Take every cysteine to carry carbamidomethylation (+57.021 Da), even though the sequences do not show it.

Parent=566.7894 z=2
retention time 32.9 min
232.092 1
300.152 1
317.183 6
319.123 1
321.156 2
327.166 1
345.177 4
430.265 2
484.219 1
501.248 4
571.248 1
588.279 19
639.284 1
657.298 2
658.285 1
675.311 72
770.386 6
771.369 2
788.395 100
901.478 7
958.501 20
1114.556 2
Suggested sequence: SSGILSSYYR (0.99)
Error: +7.2 ppm
Explained intensity: 97%
Cleavages seen: 6 of 9
Precursor neutral mass: 1131.564 Da
Stretches of unproven order: Y8-R10
Fragment assignments:
y6	788.395
y5	675.311
y8	958.501
y4	588.279
y7	901.478
y6-H2O	770.386
a4	317.183
b4	345.177
y3	501.248
y5-H2O	657.298
y6-NH3	771.369
y2-NH3	321.156
y5-NH3	658.285
b3	232.092
b4-H2O	327.166
y3-NH3	484.219
y4-NH3	571.248

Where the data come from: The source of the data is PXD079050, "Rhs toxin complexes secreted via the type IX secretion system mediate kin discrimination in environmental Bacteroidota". The sample was sourced from Chryseobacterium nematophagum. Sample conditions: material: culture supernatant (secreted proteins); genotype: wild type; time: overnight culture; extract: TCA precipitation. Proteins were subjected to digestion with trypsin. Instrument: timsTOF HT.